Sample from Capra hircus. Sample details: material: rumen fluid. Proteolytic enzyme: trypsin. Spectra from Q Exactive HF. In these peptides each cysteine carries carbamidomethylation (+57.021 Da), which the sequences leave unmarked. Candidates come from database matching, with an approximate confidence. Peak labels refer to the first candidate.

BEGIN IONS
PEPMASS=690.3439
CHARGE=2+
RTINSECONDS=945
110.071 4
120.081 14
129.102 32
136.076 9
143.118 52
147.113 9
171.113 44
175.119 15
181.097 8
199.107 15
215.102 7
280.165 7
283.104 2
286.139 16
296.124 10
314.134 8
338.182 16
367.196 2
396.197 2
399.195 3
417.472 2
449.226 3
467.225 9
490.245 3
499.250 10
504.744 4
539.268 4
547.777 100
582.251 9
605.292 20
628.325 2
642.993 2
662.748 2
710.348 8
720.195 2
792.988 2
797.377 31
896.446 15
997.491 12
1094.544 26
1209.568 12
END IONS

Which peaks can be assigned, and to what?
  175.119 y1 +R
  338.182 y2 +Y
  467.225 y3 +E
  582.251 y4 +D
  710.348 y5 +K
  797.377 y6 +S
  399.195 y6++
  896.446 y7 +V
  997.491 y8 +T
  499.250 y8++
  1094.544 y9 +P
  547.777 y9++
  1209.568 y10 +D
  605.292 y10++
  171.113 b2 +AV
  286.139 b3 +D
  490.245 y8-H2O++
  539.268 y9-NH3++
  143.118 a2
  181.097 int. PT-H2O
  199.107 int. PT
  215.102 int. VD
  296.124 int. DPT-H2O
  314.134 int. DPT
  628.325 int. PTVSKD
  136.076 imm. Y

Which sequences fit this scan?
{"AVDPTVSKDEYR": "confident"}

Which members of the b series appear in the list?
b2 and b3.

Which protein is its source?
Mammaglobin-A-like (A0A8C2PCQ0), residues 50 to 61 (other genes whose proteins hold it: 2).

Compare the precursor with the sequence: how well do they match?
The deviation from the calculated m/z of 690.3437 is +0.3 ppm.

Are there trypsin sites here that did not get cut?
missed=1; after K8.